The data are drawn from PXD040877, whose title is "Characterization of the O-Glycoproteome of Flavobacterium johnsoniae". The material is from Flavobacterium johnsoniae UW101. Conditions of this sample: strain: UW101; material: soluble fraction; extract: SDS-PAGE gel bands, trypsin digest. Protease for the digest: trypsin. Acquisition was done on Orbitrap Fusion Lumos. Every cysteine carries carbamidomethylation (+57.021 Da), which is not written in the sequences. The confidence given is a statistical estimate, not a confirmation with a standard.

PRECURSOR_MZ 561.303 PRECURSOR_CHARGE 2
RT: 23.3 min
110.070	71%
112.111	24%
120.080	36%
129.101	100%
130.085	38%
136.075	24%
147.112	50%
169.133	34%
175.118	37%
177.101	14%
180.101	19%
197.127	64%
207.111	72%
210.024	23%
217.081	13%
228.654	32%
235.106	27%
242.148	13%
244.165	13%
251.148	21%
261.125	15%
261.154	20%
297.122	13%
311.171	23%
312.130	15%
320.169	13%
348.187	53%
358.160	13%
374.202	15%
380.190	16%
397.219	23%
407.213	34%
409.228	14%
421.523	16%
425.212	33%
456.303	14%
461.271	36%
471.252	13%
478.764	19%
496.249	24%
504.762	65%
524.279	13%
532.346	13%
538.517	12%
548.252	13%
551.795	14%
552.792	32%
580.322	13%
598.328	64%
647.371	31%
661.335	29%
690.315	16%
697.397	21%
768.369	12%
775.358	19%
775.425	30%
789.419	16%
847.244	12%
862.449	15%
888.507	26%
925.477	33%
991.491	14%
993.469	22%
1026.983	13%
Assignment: unknown